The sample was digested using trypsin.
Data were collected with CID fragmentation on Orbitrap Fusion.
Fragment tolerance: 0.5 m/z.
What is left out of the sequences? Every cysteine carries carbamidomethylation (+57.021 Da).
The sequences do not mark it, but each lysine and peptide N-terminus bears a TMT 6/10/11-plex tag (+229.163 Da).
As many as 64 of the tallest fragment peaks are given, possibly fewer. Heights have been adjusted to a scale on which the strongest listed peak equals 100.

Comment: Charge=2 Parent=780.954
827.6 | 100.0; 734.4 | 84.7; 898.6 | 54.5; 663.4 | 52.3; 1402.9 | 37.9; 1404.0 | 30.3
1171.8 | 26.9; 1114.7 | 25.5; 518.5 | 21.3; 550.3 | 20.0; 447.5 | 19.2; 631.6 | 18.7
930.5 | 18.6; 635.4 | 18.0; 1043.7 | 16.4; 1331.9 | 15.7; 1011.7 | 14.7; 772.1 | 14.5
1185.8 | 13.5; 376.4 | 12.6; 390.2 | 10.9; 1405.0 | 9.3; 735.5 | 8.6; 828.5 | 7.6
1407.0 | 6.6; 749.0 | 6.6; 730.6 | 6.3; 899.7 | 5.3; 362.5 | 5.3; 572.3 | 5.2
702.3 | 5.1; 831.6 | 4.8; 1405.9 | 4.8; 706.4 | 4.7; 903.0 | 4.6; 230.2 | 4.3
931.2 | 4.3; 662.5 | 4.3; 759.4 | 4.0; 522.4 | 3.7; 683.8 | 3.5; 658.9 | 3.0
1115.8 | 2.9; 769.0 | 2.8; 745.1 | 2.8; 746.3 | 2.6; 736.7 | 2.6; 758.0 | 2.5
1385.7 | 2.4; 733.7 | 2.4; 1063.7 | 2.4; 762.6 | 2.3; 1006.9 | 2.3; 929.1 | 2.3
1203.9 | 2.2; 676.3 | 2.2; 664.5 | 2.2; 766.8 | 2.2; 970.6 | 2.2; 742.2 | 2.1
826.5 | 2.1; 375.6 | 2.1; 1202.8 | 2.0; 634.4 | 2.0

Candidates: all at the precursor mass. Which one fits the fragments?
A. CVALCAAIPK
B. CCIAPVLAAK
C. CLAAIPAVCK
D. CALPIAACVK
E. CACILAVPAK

Select B (CCIAPVLAAK).

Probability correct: 0.99
Fragment matches:
| m/z | ion |
|---|---|
| 376.4 | y1 |
| 447.5 | y2 |
| 518.5 | y3 |
| 631.6 | y4 |
| 730.6 | y5 |
| 827.6 | y6 |
| 898.6 | y7 |
| 1011.7 | y8 |
| 1171.8 | y9 |
| 390.2 | b1 |
| 550.3 | b2 |
| 663.4 | b3 |
| 734.4 | b4 |
| 831.6 | b5 |
| 930.5 | b6 |
| 1043.7 | b7 |
| 1114.7 | b8 |
| 1185.8 | b9 |
| 522.4 | a2 |
| 635.4 | a3 |
| 706.4 | a4 |
| 772.1 | prec-H2O^2+ |
| 664.5 | b3 13C |
| 735.5 | b4 13C |
| 828.5 | y6 13C |
| 899.7 | y7 13C |
| 1115.8 | b8 13C |